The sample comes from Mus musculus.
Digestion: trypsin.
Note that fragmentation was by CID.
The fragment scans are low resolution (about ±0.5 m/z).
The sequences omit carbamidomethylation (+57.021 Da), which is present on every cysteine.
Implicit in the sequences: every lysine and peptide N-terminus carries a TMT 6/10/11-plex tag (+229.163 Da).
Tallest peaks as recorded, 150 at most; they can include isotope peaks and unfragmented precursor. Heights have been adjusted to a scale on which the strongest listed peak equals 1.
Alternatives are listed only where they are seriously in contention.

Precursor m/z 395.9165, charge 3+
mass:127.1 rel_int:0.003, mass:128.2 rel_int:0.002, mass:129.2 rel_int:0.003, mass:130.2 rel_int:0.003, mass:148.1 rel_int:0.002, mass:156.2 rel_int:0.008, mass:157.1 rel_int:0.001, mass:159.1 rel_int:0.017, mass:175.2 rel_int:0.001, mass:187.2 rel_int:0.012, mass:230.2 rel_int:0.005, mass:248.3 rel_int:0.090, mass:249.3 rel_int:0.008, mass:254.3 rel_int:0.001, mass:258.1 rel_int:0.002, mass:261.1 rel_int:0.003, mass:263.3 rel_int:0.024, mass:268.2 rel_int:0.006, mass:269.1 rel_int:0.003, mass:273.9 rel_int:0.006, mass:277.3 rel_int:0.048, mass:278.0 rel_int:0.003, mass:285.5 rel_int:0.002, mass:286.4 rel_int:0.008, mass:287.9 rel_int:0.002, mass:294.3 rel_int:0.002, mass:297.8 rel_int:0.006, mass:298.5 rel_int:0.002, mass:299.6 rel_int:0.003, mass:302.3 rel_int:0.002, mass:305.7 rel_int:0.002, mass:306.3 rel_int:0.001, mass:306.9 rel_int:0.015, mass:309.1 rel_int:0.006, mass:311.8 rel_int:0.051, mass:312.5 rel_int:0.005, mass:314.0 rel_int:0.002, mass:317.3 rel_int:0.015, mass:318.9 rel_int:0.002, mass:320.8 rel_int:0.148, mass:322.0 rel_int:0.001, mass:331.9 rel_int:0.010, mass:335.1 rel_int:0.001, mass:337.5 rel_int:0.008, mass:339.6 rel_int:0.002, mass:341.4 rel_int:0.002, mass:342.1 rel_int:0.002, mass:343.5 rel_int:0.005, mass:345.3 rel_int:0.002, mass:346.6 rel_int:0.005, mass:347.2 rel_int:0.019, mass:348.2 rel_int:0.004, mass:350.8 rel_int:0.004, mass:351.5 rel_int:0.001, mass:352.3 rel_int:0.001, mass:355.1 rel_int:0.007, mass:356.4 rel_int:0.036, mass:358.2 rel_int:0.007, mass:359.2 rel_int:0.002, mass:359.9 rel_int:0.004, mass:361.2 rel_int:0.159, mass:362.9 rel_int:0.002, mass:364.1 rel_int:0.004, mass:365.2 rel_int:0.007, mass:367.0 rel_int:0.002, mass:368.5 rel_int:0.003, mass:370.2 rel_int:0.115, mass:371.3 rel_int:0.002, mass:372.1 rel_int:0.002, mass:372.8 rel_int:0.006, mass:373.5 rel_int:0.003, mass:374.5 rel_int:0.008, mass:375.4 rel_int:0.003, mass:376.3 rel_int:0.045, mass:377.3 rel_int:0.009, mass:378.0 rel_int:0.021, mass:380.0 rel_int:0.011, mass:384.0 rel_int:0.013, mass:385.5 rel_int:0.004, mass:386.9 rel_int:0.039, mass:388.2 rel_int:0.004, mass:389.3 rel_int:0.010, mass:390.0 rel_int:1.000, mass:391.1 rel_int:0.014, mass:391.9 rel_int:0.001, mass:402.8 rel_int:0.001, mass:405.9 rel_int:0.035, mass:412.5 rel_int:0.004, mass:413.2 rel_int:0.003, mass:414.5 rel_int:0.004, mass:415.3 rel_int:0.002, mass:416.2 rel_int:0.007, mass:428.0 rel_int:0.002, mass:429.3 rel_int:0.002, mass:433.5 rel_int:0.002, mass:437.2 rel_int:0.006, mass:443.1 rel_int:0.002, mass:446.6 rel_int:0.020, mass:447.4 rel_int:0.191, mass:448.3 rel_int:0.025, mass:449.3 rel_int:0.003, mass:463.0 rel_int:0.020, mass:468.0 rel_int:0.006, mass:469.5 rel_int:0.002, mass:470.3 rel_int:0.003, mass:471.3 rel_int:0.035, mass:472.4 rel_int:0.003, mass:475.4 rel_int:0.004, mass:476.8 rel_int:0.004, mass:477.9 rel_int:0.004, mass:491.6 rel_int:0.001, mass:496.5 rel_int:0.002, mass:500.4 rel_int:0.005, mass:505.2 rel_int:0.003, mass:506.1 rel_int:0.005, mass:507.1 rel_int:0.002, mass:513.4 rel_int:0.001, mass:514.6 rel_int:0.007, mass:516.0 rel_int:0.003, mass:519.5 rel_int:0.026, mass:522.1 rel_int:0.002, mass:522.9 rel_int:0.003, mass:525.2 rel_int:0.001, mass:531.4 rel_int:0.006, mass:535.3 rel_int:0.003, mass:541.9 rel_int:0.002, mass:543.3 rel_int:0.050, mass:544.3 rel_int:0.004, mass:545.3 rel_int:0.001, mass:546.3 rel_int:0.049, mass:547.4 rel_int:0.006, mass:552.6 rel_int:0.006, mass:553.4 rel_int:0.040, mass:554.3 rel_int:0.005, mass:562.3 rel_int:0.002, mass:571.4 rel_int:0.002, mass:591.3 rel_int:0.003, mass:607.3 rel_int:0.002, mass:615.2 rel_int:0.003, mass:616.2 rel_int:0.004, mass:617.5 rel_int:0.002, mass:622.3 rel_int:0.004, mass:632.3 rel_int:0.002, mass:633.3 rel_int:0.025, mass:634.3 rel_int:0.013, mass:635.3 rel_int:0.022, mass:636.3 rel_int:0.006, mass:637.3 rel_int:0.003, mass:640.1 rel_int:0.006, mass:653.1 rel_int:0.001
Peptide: VSHSVAK [0.90]
PTMs: only the fixed ones
Chemical formula: C47[13C]8H94N12[15N]2O14
Mass error: -0.5 ppm
Organism: Mus musculus
Stretches of unproven order: V1-H3
Peak assignments:
ion	m/z
y1	376.3
y2	447.4
y3	546.3
b3	553.4
b3(2+)	277.3
b4(2+)	320.8
b5(2+)	370.2
b6(2+)	405.9
b4-18(2+)	311.8
b5-18(2+)	361.2
precursor-18(3+)	390.0
y1 M+1	377.3
y2 M+1	448.3
y3 M+1	547.4
b3 M+1	554.3